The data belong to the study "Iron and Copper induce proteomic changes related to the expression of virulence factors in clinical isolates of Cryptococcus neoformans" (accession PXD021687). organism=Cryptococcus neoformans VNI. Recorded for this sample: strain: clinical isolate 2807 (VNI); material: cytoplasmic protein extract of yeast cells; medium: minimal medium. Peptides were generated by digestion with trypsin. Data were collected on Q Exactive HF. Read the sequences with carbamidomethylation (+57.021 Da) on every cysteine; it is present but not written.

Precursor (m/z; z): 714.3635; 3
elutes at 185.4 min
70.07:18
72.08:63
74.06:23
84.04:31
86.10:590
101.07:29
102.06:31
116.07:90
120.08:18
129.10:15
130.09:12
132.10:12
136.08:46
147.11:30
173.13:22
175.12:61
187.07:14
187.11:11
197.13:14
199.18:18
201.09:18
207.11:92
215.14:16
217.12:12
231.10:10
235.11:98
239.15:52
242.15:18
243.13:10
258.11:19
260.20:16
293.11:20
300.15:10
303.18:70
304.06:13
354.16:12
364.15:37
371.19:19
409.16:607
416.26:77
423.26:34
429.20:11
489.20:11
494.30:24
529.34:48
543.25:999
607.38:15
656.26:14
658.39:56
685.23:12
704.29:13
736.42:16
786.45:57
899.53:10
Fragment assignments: 86.10: immonium L/I | 235.11: b2 | 207.11: a2 | 416.26: y3 | 303.18: y2 | 72.08: immonium V | 175.12: y1 | 786.45: y6 | 658.39: y5 | 529.34: y4 | 136.08: immonium Y | 364.15: b3 | 102.06: immonium E | 84.04: immonium E-H2O | 101.07: immonium Q | 371.19: IQE internal | 656.26: b5 | 300.15: VAE internal | 899.53: y7
What it could be:
  AYEYESSVAELIQEILQR	99%
Molecular formula: C95H149N23O33; Intensity explained: 39%; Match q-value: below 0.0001; Protein match: Glycogen debranching enzyme (CNAG_04879, J9VS96); Species: Cryptococcus neoformans; Stretches of unproven order: A1-Y2, Y4-E5, S6-L11